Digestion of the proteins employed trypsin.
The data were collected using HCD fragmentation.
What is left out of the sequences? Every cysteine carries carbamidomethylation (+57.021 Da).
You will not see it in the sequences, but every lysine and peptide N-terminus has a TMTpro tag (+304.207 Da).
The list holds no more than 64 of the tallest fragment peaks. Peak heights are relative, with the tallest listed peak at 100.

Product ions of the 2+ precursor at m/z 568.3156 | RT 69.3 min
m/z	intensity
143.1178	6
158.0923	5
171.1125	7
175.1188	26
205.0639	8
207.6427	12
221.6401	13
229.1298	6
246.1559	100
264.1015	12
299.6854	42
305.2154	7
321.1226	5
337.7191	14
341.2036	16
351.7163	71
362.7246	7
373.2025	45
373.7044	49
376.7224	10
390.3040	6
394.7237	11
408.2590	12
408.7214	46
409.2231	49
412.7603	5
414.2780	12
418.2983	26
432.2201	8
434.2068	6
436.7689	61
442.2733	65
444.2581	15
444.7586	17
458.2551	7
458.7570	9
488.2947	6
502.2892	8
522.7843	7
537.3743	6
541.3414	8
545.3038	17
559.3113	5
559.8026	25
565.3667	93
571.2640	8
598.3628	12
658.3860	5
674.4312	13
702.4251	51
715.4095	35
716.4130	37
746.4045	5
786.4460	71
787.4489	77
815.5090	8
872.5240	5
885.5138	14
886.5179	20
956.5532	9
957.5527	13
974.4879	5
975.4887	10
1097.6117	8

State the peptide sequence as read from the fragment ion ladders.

The uncharged mass of the precursor at m/z 568.3156 (2+) is 1134.617 Da.

Start at 19.018 (water plus a proton) and follow the y series from the C-terminus:
y2 264.1015: +245.0837 = possibly M + N
y3 321.1226: +57.0211 = G
y4 434.2068: +113.0842 = L/I
y5 571.2640: +137.0572 = H
MH+ - last y ion: 564.36 = possibly F + L/I, after taking off the terminal +304.21

Reading the b ions from the N-terminus, with a proton (1.007) as the start:
b1 418.2983: +417.2910 = L/I with the terminal +304.21
b2 565.3667: +147.0684 = F
b3 702.4251: +137.0584 = H
b4 815.5090: +113.0839 = L/I
b5 872.5240: +57.0150 = G
Delta mass, final b ion to full peptide (MH+ minus water): 245.09 = possibly M + N

Together the steps give LFHLG{245.0837}, with each open stretch written as its mass. L is written for L/I.

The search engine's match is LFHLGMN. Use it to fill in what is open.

MN accounts for the 245.0837 gap (calc. 245.083).
The peptide's calculated mass is 1134.618 Da.

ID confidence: 0.98
Annotated peaks: 565.3667 -> b2 | 436.7689 -> b5^2 | 702.4251 -> b3 | 418.2983 -> b1 | 559.8026 -> prec-NH3^2 | 674.4312 -> a3 | 264.1015 -> y2 | 408.2590 -> b4^2 | 571.2640 -> y5 | 502.2892 -> b6^2 | 815.5090 -> b4 | 305.2154 -> tag ion | 537.3743 -> a2 | 390.3040 -> a1 | 434.2068 -> y4 | 321.1226 -> y3 | 559.3113 -> prec-H2O^2 | 872.5240 -> b5